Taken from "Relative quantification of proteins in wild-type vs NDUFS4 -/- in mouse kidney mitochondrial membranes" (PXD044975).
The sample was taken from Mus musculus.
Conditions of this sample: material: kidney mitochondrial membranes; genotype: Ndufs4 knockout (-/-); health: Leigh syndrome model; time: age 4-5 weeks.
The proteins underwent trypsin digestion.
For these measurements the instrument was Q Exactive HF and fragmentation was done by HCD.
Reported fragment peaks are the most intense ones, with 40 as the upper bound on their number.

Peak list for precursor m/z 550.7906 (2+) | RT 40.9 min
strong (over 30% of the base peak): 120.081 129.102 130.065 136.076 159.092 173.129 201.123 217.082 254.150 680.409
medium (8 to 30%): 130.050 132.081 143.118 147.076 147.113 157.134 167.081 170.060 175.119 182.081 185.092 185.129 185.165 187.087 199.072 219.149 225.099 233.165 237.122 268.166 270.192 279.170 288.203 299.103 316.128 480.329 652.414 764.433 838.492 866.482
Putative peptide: RIPLAEWES - 0.95
Mods: none
Formula: C50H77N13O15
Calculated mass: 1099.5662 Da
Mass error: +0.4 ppm
Backbone bonds with an ion: 4 of 8
Protein: Cytochrome b-c1 complex subunit 1, mitochondrial (Uqcrc1, Q9CZ13)
Position in protein: 423-431
Taxon: Mus musculus
Precursor neutral mass: 1099.567 Da
Specificity: one end was not made by the enzyme
Assignments: 159.092 is imm(W); 217.082 is y2-H2O; 270.192 is b2; 480.329 is b4; 652.414 is a6; 680.409 is b6; 838.492 is a7; 866.482 is b7